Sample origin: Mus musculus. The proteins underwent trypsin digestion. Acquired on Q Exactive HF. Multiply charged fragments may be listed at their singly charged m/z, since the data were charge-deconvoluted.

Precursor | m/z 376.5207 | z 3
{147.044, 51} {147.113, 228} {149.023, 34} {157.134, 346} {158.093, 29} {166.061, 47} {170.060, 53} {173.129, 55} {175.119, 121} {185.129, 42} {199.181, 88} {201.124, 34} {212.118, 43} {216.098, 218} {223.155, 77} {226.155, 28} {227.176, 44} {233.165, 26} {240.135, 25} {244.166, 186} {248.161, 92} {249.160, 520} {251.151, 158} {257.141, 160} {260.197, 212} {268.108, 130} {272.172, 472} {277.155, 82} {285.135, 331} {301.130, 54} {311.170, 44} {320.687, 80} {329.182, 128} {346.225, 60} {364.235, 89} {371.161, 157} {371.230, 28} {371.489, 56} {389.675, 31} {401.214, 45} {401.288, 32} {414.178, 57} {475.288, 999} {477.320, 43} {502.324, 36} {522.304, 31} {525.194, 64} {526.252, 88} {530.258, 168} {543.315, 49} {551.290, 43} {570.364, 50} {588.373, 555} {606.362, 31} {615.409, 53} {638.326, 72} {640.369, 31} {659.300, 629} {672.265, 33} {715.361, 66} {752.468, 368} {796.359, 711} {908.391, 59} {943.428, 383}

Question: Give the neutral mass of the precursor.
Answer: M = (m/z − 1.00728) × 3 = 1126.540 Da.

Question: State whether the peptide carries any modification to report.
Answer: Modifications to report: none.

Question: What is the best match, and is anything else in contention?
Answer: AIFHEEEPR, 0.99

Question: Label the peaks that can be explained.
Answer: a2 at 157.134 | y1-NH3 at 158.093 | y1 at 175.119 | b2 at 185.129 | y2 at 272.172 | y6-H2O++ at 389.675 | y3 at 401.214 | int. FHE at 414.178 | int. HEEE at 525.194 | y4 at 530.258 | y5 at 659.300 | y6 at 796.359 | y7 at 943.428

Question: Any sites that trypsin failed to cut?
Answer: No, none.

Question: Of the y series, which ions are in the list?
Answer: y1, y2, y3, y4, y5, y6 and y7.

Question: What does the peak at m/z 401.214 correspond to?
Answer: The identity of the m/z 401.214 peak is y3: the last 3 residues (EPR), charge 1+.

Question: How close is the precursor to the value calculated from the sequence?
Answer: The error is -0.4 ppm relative to the theoretical m/z of 376.5209.